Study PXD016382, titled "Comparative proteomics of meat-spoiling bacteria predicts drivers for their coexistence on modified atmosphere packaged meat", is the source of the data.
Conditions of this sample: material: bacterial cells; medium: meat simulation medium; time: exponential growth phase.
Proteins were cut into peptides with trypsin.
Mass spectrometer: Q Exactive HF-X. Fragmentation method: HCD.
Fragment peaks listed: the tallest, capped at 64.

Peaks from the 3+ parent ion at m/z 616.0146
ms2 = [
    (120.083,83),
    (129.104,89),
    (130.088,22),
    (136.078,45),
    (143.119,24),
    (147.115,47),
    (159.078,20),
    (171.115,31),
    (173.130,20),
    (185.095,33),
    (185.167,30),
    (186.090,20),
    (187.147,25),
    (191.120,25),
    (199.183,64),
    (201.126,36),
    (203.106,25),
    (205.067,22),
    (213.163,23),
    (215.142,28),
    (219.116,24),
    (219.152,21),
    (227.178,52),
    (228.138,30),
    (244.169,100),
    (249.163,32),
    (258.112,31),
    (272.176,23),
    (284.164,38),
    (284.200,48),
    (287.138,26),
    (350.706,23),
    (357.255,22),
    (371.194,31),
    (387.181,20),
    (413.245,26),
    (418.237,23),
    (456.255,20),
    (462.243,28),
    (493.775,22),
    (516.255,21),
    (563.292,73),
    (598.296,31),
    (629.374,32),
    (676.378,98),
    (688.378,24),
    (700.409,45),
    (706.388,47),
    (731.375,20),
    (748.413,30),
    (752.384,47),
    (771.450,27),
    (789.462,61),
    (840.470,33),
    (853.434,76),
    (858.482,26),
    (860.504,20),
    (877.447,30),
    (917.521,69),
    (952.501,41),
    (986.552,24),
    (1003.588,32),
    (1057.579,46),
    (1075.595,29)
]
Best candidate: KATTINAASAGALITSMPK (confidence 99%)
PTMs: none
Molecular formula: C79H140N22O26S
Calculated monoisotopic mass: 1845.0030 Da
Precursor error: +10.3 ppm
Bond coverage: 12 of 18
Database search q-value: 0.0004
Termini: one end was not made by the enzyme
Order not fixed by the main ion series: K1-N6, S16-M17
Matched peaks: 147.115 y1 +K, 244.169 y2 +P, 462.243 y4 +SM, 563.292 y5 +T, 676.378 y6 +I, 789.462 y7 +L, 860.504 y8 +A, 917.521 y9 +G, 1075.595 y11 +SA, 629.374 b6, 700.409 b7 +A, 350.706 b7++, 771.450 b8 +A, 858.482 b9 +S, 986.552 b11 +AG, 493.775 b11++, 1057.579 b12 +A, 129.104 y1-H2O, 130.088 y1-NH3, 284.164 b3-NH3, 249.163 b5-H2O++, 840.470 b9-H2O, 456.255 b10-H2O++, 287.138 internal-ASAG